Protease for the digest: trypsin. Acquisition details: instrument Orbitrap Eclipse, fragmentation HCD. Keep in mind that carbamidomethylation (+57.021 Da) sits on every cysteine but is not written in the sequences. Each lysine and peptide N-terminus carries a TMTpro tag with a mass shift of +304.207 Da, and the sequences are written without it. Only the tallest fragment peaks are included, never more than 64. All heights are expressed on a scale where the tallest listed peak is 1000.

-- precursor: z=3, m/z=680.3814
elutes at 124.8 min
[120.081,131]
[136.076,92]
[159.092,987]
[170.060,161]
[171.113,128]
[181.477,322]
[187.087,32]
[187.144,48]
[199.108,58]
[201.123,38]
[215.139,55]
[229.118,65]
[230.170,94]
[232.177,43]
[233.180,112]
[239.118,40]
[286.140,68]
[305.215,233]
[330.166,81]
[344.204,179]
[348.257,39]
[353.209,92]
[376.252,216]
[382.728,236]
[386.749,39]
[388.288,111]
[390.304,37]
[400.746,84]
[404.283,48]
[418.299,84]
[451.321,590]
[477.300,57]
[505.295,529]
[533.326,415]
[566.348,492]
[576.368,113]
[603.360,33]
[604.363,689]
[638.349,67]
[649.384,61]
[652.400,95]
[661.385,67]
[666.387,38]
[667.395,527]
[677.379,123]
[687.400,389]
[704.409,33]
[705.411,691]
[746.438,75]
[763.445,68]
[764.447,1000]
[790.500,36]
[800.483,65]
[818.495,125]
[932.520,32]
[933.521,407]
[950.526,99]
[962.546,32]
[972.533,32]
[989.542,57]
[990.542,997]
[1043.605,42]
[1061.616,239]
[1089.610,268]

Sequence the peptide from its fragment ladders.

At charge 3+, a precursor m/z of 680.3814 gives a neutral mass of 2038.122 Da.

Starting from water plus a proton (19.018), the y series reads from the C-terminus:
y1 451.321: +432.303 = K(+304.21)
y2 566.348: +115.027 = D
y3 667.395: +101.047 = T
y4 764.447: +97.052 = P
y5 950.526: +186.079 = W
From the last y ion to the intact peptide (MH+): 1088.60 = a gap that this step does not resolve

b series | from N-terminus | start H+ (1.007):
b1 376.252: +375.245 = A with the terminal +304.21
b2 505.295: +129.043 = E
b3 604.363: +99.068 = V
b4 705.411: +101.048 = T
b5 818.495: +113.084 = L/I
b6 933.521: +115.026 = D
b7 990.542: +57.021 = G
b8 1089.610: +99.068 = V

The peptide assignment is AEVTLDGVWPTDK, for which the calculated mass is 2038.123 Da. Caveat: nothing in these steps tells L from I.

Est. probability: 99%
Identified fragments: 451.321 (y1) | 566.348 (y2) | 667.395 (y3) | 764.447 (y4) | 382.728 (y4^2) | 950.526 (y5) | 376.252 (b1) | 505.295 (b2) | 604.363 (b3) | 705.411 (b4) | 818.495 (b5) | 933.521 (b6) | 990.542 (b7) | 1089.610 (b8) | 649.384 (y3-18) | 746.438 (y4-18) | 932.520 (y5-18) | 687.400 (b4-18) | 800.483 (b5-18) | 972.533 (b7-18) | 348.257 (a1) | 477.300 (a2) | 576.368 (a3) | 790.500 (a5) | 962.546 (a7) | 1061.616 (a8) | 171.113 (PT-28 internal) | 187.144 (TL-28 internal) | 199.108 (PT internal) | 201.123 (VT internal) | 215.139 (TL internal) | 229.118 (EV internal) | 286.140 (LDG internal) | 330.166 (EVT internal) | 159.092 (immonium W) | 305.215 (whole tag)